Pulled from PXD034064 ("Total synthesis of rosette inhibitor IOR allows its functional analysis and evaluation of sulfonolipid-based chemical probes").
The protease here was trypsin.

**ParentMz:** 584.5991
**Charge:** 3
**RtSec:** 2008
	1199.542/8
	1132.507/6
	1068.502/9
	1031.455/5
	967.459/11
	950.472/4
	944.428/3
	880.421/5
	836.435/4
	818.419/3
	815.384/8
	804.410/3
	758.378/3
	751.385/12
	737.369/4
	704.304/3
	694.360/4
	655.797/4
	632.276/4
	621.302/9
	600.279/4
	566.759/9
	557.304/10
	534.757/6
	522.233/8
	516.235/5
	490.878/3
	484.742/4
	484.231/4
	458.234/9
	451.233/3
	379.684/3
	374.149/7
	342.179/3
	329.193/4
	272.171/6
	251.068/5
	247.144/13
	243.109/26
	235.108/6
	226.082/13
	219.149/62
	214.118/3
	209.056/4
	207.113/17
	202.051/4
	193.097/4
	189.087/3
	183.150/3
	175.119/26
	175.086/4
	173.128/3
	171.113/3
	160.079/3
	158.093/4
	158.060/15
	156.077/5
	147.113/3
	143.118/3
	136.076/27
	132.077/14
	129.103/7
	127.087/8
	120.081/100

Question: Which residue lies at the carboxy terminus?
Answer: That is arginine (R).

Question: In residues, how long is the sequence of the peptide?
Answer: Length: 15 residues.

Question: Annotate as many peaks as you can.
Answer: y_1 at 175.119, y_4 at 522.233, y_5 at 621.302, y_6++ at 379.684, y_7 at 815.384, y_8 at 944.428, y_9 at 1031.455, y_9++ at 516.235, y_10 at 1132.507, y_10++ at 566.759, y_11++ at 632.276, b_2 at 247.144, y_1-NH3 at 158.093, y_3-CH4SO at 329.193, y_4-CH4SO at 458.234, y_5-CH4SO at 557.304, y_6-CH4SO at 694.360, y_7-CH4SO at 751.385, y_8-CH4SO at 880.421, y_9-CH4SO at 967.459, y_9-CH4SO++ at 484.231, y_10-CH4SO at 1068.502, y_10-CH4SO++ at 534.757, y_11-CH4SO at 1199.542, y_11-CH4SO++ at 600.279, b_6-NH3 at 704.304, a_2 at 219.149, internal TS at 189.087, internal VN at 214.118, internal NQ at 243.109, internal VNQ at 342.179, internal NQM at 374.149, immonium F at 120.081

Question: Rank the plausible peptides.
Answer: FVNQMTSEGHVEAM[Oxidation]R (99%)

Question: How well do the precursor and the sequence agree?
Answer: Calculation gives m/z 584.5995, hence an error of -0.7 ppm.